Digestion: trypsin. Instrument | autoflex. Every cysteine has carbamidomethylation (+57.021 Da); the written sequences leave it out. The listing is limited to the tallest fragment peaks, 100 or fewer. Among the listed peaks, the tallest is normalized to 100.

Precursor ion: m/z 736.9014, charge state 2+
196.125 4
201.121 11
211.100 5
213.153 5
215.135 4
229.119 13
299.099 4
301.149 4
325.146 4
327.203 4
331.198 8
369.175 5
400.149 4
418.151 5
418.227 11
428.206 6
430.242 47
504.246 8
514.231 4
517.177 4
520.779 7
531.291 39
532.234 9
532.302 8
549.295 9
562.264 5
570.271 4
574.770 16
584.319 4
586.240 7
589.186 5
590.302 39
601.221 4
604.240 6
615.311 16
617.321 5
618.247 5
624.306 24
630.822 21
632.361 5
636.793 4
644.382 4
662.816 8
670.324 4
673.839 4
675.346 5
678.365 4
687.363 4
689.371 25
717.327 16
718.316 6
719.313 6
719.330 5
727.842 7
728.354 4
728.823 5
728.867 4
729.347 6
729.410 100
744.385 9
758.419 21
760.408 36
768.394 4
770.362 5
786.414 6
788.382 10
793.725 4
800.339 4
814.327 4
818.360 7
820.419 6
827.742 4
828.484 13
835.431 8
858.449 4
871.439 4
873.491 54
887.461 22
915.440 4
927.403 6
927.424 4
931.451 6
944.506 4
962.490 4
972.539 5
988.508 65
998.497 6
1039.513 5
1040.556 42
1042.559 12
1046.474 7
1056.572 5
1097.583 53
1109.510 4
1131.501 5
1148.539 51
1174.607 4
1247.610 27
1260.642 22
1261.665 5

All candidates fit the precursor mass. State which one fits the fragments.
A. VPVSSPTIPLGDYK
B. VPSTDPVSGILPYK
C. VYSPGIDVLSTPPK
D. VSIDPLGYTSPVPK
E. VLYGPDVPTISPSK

Result: E, VLYGPDVPTISPSK. Compare the matched b and y ions: 1 for A, 1 for B, 4 for C, 1 for D and 13 for E.

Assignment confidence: 0.99
Annotation:
| m/z | ion |
|---|---|
| 331.198 | y3 |
| 369.175 | int GPDV |
| 418.227 | y4 |
| 520.779 | y10²⁺ |
| 549.295 | y11²⁺ |
| 630.822 | y12²⁺ |
| 632.361 | y6 |
| 678.365 | y13-H2O²⁺ |
| 687.363 | y13²⁺ |
| 729.410 | y7 |
| 744.385 | b7 |
| 828.484 | y8 |
| 1040.556 | y10 |
| 1097.583 | y11 |
| 1260.642 | y12 |